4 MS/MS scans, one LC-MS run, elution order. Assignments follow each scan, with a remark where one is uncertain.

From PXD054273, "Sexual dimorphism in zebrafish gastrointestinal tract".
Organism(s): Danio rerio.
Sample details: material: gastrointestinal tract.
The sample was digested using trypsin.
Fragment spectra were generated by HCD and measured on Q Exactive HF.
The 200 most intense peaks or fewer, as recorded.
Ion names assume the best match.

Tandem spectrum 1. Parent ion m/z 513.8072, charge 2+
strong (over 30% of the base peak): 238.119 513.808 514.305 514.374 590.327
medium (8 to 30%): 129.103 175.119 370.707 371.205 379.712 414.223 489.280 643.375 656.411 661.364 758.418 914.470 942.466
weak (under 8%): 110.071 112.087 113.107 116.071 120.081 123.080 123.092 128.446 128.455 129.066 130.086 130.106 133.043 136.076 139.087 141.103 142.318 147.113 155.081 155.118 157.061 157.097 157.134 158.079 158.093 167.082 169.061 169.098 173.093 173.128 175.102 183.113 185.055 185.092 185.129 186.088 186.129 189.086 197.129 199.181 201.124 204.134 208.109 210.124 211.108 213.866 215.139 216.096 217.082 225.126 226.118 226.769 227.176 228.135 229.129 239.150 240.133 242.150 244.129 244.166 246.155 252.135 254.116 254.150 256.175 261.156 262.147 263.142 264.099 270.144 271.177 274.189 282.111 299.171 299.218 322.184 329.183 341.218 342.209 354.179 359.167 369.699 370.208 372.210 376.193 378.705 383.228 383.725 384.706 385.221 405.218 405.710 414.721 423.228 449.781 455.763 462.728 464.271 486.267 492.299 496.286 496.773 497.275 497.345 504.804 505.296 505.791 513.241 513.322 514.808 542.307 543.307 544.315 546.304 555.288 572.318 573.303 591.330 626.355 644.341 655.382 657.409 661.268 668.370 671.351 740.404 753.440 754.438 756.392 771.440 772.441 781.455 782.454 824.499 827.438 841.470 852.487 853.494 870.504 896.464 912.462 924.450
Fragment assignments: 513.808: p^2+, 514.305: p^2+ 13C, 656.411: y(6), 175.119: y(1), 371.205: b(3), 771.440: y(7), 239.150: b(2)-NH3, 657.409: y(6) 13C, 852.487: b(8), 668.370: b(6), 158.093: y(1)-NH3, 229.129: y(2)-NH3, 781.455: b(7), 824.499: a(8), 271.177: y(5)-H2O^2+, 505.296: p-NH3^2+, 256.175: b(2), 226.118: b(4)-NH3^2+, 112.087: R-NH3 immonium, 514.808: p^2+ 13C2, 753.440: y(7)-H2O, 354.179: b(3)-NH3, 555.288: b(5), 504.804: p-H2O^2+, 772.441: y(7) 13C, 342.209: y(3)-NH3, 455.763: y(8)-NH3^2+, 246.155: y(2), 372.210: b(3) 13C, 853.494: b(8) 13C, 782.454: b(7) 13C, 464.271: y(8)^2+, 754.438: y(7)-H2O 13C
Putative IDs:
1) VRDPSLLAR (80%)
2) something else (20%)

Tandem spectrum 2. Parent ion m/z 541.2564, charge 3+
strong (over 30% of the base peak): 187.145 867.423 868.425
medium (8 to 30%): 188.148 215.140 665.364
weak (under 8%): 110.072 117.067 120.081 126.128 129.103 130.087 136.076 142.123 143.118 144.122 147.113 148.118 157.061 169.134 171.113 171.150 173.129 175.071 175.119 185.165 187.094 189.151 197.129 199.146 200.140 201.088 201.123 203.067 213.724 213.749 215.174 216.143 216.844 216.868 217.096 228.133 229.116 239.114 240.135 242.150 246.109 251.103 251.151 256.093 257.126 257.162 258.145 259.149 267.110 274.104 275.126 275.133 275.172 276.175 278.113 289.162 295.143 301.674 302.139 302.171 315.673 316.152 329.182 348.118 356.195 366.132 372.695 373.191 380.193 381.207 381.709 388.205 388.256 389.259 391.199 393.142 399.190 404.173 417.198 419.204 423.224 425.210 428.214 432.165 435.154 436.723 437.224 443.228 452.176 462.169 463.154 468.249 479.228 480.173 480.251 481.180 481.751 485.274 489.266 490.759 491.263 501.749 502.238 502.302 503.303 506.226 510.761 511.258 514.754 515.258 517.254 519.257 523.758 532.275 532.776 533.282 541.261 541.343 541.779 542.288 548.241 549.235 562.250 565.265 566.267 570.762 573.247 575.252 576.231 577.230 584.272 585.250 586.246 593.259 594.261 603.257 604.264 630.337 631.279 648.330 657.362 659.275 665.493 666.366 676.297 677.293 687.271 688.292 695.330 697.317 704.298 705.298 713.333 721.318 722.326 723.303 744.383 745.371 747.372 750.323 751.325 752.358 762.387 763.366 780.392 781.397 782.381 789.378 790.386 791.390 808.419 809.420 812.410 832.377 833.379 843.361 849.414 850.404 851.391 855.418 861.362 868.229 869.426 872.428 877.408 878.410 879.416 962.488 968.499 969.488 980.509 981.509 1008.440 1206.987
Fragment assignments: 120.081: F immonium, 110.072: H immonium, 603.257: y(5), 257.126: y(2), 372.695: b(6)^2+, 239.114: y(2)-H2O, 750.323: y(6), 744.383: b(6), 517.254: b(4), 436.723: b(7)^2+, 630.337: b(5), 443.228: y(4), 356.195: y(3), 251.151: b(2), 585.250: y(5)-H2O, 388.205: b(3), 604.264: y(5) 13C, 425.210: y(4)-H2O, 751.325: y(6) 13C, 428.214: b(7)-NH3^2+, 861.362: y(7)-NH3, 541.261: p^3+, 437.224: b(7)^2+ 13C, 855.418: b(7)-NH3, 501.749: b(8)-NH3^2+, 315.673: b(5)^2+
Putative IDs:
1) IHHELNQFC[+57.0215]SVHT (85%)
2) something else (15%)

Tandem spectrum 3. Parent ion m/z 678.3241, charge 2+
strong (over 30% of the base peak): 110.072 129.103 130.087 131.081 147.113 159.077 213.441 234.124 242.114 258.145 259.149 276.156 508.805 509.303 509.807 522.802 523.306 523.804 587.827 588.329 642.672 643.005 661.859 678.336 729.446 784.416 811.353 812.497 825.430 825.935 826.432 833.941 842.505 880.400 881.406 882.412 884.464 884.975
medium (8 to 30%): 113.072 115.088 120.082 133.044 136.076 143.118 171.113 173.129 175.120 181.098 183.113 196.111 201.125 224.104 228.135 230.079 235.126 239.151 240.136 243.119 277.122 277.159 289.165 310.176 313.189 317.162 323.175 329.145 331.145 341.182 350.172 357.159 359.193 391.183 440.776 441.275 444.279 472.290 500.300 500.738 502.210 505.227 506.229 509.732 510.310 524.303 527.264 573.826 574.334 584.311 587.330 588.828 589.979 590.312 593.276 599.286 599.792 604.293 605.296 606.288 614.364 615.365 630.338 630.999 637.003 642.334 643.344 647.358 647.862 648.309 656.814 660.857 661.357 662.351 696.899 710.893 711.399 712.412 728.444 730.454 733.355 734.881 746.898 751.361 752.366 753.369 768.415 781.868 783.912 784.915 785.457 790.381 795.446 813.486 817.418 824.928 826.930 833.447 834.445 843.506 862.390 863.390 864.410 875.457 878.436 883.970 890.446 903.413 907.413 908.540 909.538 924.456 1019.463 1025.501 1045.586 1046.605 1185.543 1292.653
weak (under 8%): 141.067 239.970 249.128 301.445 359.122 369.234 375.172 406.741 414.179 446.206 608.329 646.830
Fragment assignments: 129.103: y(1)-H2O, 147.113: y(1), 130.087: y(1)-NH3, 110.072: H immonium, 648.309: y(6), 133.044: C(cam) immonium, 1025.501: y(9), 143.118: a(2), 924.456: y(8), 171.113: b(2), 1185.543: y(10), 136.076: Y immonium, 593.276: y(10)^2+, 331.145: b(3), 527.264: b(5)-H2O, 310.176: y(2), 414.179: b(4)-H2O
Putative IDs:
1) GIC[+57.0215]TIYGSGHYK (55%)
2) something else (45%)

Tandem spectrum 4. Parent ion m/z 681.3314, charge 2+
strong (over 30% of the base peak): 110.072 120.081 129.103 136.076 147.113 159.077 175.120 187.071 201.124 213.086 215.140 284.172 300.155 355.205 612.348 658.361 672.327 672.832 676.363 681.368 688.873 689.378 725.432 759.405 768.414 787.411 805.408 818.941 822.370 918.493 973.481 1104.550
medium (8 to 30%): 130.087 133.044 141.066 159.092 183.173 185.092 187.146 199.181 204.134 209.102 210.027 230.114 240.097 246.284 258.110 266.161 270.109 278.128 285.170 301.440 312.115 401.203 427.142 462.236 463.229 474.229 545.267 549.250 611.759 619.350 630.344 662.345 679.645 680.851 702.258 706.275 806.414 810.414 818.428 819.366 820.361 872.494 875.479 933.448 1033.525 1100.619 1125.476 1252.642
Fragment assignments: 672.327: p-H2O^2+, 805.408: y(7), 676.363: y(6), 1104.550: y(10), 658.361: y(6)-H2O, 672.832: p-H2O^2+ 13C, 175.120: y(1), 918.493: y(8), 300.155: int(ADI), 401.203: int(LTGE), 806.414: y(7) 13C, 1033.525: y(9), 312.115: b(3)-NH3, 258.110: b(2), 427.142: b(4)-NH3, 462.236: y(4), 240.097: b(2)-H2O, 230.114: a(2)
Putative IDs:
1) QEADIETLTGER (99%)